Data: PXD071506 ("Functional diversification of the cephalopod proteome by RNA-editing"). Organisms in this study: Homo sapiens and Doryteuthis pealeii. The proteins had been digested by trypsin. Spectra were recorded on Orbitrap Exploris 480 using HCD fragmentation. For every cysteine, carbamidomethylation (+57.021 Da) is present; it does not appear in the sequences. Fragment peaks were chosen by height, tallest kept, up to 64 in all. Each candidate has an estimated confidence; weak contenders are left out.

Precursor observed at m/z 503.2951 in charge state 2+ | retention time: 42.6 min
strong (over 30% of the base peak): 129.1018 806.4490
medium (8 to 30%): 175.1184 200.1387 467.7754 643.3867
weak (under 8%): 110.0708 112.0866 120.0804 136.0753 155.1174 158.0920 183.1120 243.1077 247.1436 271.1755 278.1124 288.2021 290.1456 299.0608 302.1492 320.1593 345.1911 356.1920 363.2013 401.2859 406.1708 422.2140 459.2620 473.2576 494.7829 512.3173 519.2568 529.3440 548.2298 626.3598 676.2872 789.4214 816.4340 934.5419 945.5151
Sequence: AKYNQLLR
Probability: 50%
Not ruled out: AKYNQILR (50%)
Leucine and isoleucine cannot be told apart here.
Interpreted peaks, assuming the first:
112.0866  imm. R-NH3
136.0753  imm. Y
158.0920  y1-NH3
175.1184  y1
183.1120  b2-NH3
200.1387  b2
243.1077  internal-NQ
271.1755  y2-NH3
278.1124  internal-YN
288.2021  y2
345.1911  b3-H2O
356.1920  internal-NQL
363.2013  b3
401.2859  y3
406.1708  internal-YNQ
459.2620  y7-NH3^2
467.7754  y7^2
494.7829  p-NH3^2
512.3173  y4-NH3
519.2568  internal-YNQL
529.3440  y4
626.3598  y5-NH3
643.3867  y5
789.4214  y6-NH3
806.4490  y6
934.5419  y7